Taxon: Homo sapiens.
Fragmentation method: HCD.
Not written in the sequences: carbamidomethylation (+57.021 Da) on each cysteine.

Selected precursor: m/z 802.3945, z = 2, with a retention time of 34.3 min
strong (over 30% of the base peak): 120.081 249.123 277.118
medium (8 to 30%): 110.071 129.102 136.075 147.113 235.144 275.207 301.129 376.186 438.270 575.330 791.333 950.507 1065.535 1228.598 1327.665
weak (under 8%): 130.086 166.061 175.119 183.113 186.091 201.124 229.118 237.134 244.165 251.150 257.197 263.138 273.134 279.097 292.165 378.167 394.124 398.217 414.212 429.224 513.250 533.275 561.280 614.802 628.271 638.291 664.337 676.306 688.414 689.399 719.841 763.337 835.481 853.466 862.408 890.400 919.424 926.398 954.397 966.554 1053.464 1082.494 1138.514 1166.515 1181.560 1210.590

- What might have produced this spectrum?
  FEVYDDFLHYKK
Confidence in the match: 0.99

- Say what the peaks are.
  110.07: Imm-H; 120.08: Imm-F; 129.10: y1-H2O; 130.09: y1-NH3; 136.08: Imm-Y; 147.11: y1; 201.12: int EV-CO; 229.12: int EV; 235.14: int VY-CO; 249.12: a2; 251.15: int LH; 257.20: y2-H2O; 263.14: int VY; 273.13: int HY-CO; 275.21: y2; 277.12: b2; 279.10: int YD; 292.17: int YK; 301.13: int HY; 376.19: b3; 378.17: int VYD; 394.12: int YDD; 398.22: int FLH; 414.21: int LHY; 429.22: int HYK; 438.27: y3; 533.28: y8^2+; 561.28: int FLHY; 575.33: y4; 614.80: y9^2+; 664.34: y10^2+; 688.41: y5; 835.48: y6; 950.51: y7; 1065.54: y8; 1138.51: a9; 1166.52: b9; 1210.59: y9-H2O; 1228.60: y9; 1327.67: y10

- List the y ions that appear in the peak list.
  y1, y2, y3, y4, y5, y6, y7, y8, y9 and y10.